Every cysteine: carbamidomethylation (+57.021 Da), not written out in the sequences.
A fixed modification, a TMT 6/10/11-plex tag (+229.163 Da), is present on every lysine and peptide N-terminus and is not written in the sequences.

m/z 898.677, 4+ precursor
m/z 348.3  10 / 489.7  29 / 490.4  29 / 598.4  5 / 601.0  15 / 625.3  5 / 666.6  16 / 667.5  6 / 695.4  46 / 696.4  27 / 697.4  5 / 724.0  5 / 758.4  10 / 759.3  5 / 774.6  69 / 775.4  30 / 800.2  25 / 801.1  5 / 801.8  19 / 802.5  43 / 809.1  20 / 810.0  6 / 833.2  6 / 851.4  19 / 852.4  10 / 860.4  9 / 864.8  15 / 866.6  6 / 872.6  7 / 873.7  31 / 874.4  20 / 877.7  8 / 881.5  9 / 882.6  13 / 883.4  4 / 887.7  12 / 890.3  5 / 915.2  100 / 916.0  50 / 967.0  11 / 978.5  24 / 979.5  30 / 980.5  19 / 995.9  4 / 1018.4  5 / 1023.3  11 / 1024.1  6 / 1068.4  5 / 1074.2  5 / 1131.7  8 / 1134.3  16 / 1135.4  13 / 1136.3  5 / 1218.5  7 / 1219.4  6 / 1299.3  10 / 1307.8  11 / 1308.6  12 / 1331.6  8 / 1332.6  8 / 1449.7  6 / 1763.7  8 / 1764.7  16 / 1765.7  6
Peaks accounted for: y6 598.4; y7 695.4; y7^2 348.3; y9 881.5; y10 978.5; y10^2 489.7; y16^2 801.8; y17^2 866.6; y18^2 915.2; y19^2 979.5; y20^2 1023.3; b5 758.4; b7 1018.4; b9 1218.5; b10 1331.6; b10^2 666.6; b11^2 724.0; b12^2 774.6; b14 1763.7; b14^2 882.6; b16^2 995.9; b22^2 1307.8; y7 iso1 696.4; b5 iso1 759.3; b9 iso1 1219.4; b10 iso1 1332.6
Candidates:
- DPDSNPYSLLDTSEPEPPVDSEPGEPPPASAR | high, 90%
Matched intensity: 48% | Bond coverage: 14 of 31 | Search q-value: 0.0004 | Protein match: RNA-binding protein FXR2 (FXR2, P51116) | Observed mass: 3590.679 Da

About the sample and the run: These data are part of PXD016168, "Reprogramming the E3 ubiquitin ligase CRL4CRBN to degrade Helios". Sample from Homo sapiens. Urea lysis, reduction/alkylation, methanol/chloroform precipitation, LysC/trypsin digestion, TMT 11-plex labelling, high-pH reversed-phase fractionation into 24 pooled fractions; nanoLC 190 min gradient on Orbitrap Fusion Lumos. Sample details: run type: fraction series; strain: Jurkat; material: cells; health: T-cell acute lymphoblastic leukemia cell line; time: 4 hours; tmt channels: vehicle (DMSO) x3, ALV1 1 µM, ALV2 1 µM; fraction: 2. Proteolytic enzyme: trypsin. Acquired on Orbitrap Fusion Lumos with CID. Expect fragment mass errors of up to 0.5 m/z.